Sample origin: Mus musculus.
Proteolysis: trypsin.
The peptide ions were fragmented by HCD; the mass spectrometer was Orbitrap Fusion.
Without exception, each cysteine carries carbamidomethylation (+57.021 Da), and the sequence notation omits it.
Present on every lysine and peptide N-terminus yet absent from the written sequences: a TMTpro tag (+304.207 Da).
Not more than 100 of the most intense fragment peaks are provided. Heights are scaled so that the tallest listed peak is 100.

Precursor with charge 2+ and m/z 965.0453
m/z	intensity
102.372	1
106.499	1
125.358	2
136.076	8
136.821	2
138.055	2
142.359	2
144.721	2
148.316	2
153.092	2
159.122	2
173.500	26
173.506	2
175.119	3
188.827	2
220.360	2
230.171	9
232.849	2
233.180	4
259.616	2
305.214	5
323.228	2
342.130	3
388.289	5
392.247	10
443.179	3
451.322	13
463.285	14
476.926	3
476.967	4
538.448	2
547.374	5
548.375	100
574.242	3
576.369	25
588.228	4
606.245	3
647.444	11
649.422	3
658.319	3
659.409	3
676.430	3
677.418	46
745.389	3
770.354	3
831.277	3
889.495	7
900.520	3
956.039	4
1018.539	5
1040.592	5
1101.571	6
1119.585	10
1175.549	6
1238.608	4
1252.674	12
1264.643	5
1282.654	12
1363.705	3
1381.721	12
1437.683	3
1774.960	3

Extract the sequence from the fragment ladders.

For precursor m/z 965.0453 and charge 2+: neutral mass 1928.076 Da.

y ions read from the C-terminal end; the starting point is water plus a proton (19.018):
y1 451.322: +432.304 = K(+304.21)
y2 548.375: +97.053 = P
y3 647.444: +99.069 = V
y? 1040.592: +393.148 = unidentified residues
y? 1252.674: +212.082 = a gap that fits D + P (order open)
Taking the last y ion from MH+ leaves 676.41 = unidentified residues

From the N-terminus, the b series, with one proton (1.007) as its origin:
b1 392.247: +391.240 = S with the terminal +304.21
b2 463.285: +71.038 = A
b3 576.369: +113.084 = L/I
b4 677.418: +101.049 = T
b6 889.495: +212.077 = a gap that fits D + P (order open)
b7 1018.539: +129.044 = E
b8 1119.585: +101.046 = T
b9 1282.654: +163.069 = Y
b10 1381.721: +99.067 = V
The last b ion falls 529.35 short of MH+ minus water, which corresponds to a gap that fits K(+304.21) + P (order open)

The steps fix SALT[212.077 Da]ETYVPK, where a mass stands for residues that they leave open. L stands for leucine or isoleucine, which have the same mass.

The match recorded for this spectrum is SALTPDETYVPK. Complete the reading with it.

PD accounts for the 212.077 gap (calc. 212.080).
Calculated mass 1928.075 Da; observed 1928.076 Da.

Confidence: high, 99%
Ion assignments: 136.076 (imm Y) | 305.214 (intact tag) | 342.130 (int. PDE) | 392.247 (b1) | 443.179 (int. TPDE) | 451.322 (y1) | 463.285 (b2) | 548.375 (y2) | 576.369 (b3) | 606.245 (int. PDETY) | 647.444 (y3) | 649.422 (a4) | 659.409 (b4-H2O) | 677.418 (b4) | 889.495 (b6) | 956.039 (precursor-H2O++) | 1018.539 (b7) | 1040.592 (y6) | 1101.571 (b8-H2O) | 1119.585 (b8) | 1252.674 (y8) | 1264.643 (b9-H2O) | 1282.654 (b9) | 1363.705 (b10-H2O) | 1381.721 (b10)